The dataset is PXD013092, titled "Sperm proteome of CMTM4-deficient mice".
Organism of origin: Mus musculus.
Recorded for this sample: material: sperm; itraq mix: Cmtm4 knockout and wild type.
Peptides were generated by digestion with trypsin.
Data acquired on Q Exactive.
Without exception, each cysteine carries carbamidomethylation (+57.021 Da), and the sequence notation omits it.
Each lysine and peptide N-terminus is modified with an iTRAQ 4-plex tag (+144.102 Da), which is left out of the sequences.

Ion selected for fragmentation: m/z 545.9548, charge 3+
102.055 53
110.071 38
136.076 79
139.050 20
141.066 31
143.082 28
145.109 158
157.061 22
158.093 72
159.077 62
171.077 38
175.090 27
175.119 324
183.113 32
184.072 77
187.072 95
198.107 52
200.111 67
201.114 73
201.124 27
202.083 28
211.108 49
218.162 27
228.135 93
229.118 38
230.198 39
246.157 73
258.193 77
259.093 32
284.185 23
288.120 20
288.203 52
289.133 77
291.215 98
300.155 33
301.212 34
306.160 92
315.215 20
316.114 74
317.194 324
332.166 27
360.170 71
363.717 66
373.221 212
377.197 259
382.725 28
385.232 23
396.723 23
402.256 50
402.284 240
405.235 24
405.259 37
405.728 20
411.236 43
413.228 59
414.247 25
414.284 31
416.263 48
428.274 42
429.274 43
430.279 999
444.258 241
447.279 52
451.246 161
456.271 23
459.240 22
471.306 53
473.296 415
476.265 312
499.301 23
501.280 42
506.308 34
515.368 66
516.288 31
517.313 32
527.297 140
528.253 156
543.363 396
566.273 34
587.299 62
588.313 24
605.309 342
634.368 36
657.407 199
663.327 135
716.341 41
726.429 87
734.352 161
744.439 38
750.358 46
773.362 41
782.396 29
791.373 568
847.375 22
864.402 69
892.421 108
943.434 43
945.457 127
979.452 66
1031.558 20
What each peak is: y1+ +R = 175.12 | y2+ +M = 306.16 | y3+ +A = 377.20 | y4+ +V = 476.27 | y5+ +E = 605.31 | y6+ +E = 734.35 | y7+ +G = 791.37 | y8+ +T = 892.42 | y9+ +S = 979.45 | b1+ +T = 246.16 | b2+ +A = 317.19 | b3+ +L = 430.28 | b4+ +I = 543.36 | b5+ +N = 657.41 | b6+ +S = 744.44 | b9+ +TGE = 1031.56 | y1-NH3+ = 158.09 | y2-NH3+ = 289.13 | y3-NH3+ = 360.17 | y4-NH3+ = 459.24 | y5-H2O+ = 587.30 | y6-H2O+ = 716.34 | y7-H2O+ = 773.36 | b6-H2O+ = 726.43 | a1+ = 218.16 | a3+ = 402.28 | a4+ = 515.37 | internal TG-H2O = 141.07 | internal TG = 159.08 | internal NS-H2O = 184.07 | internal GE = 187.07 | internal EV-CO = 201.12 | internal NS = 202.08 | internal EV-H2O = 211.11 | internal IN = 228.14 | internal EV = 229.12 | internal EE = 259.09 | internal TGE = 288.12 | internal EVA = 300.16 | internal GEE = 316.11 | Imm-E = 102.06 | tag ion = 145.11
ID: TALINSTGEEVAMR [0.99]
PTMs: only the fixed ones; Formula: C65[13C]3H118N19[15N]O24S; Monoisotopic mass: 1634.8420 Da; Matched intensity: 62%; Bonds covered: 13 of 13; From protein: Prelamin-A/C (Lmna, P48678); Location: 528-541; Protein's organism: Mus musculus; Observed mass: 1634.843 Da; Stretches of unproven order: none